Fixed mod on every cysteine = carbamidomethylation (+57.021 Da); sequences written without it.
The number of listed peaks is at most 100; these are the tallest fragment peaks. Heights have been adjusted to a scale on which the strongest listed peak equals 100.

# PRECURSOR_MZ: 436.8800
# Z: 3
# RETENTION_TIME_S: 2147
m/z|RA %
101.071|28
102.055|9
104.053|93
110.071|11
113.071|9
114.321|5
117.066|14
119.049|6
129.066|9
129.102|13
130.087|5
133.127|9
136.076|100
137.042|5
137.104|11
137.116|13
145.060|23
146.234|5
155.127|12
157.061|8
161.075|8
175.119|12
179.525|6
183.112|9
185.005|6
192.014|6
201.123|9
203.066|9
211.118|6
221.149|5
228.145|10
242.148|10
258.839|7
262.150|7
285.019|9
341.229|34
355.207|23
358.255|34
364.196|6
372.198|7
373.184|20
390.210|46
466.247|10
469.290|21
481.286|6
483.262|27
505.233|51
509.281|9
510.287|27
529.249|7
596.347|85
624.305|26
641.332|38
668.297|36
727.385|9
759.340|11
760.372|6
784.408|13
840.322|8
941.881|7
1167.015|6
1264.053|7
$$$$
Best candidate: RALQGDYDQSR
Match probability: 99%
Modified residues: none
Calculated monoisotopic mass: 1307.6218 Da
Error: -2.8 ppm
Share of listed intensity explained: 42%
Bond coverage: 8 of 10
Taxon: Homo sapiens
Neutral mass: 1307.618 Da
Fragment ions: {"175.12": "y1", "262.15": "y2", "390.21": "y3", "505.23": "y4", "668.30": "y5", "228.15": "b2", "341.23": "b3", "469.29": "b4", "641.33": "b6", "372.20": "y3-H2O", "373.18": "y3-NH3", "211.12": "b2-NH3", "509.28": "b5-NH3", "624.31": "b6-NH3", "101.07": "Imm-Q", "136.08": "Imm-Y"}

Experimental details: Sample organism: Homo sapiens. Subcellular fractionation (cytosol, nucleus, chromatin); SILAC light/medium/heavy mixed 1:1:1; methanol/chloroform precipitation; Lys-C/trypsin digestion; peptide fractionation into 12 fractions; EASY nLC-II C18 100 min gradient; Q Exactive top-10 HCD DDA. Recorded for this sample: material: cultured cells; method: SILAC triplex (light, medium, heavy), Q Exactive HCD DDA; mixed cell types: embryonic stem cells, embryonic stem cell-derived MSC, bone marrow-derived MSC; extract: chromatin-bound protein fraction; fraction: 5. Proteolysis: trypsin. Fragmentation used: HCD.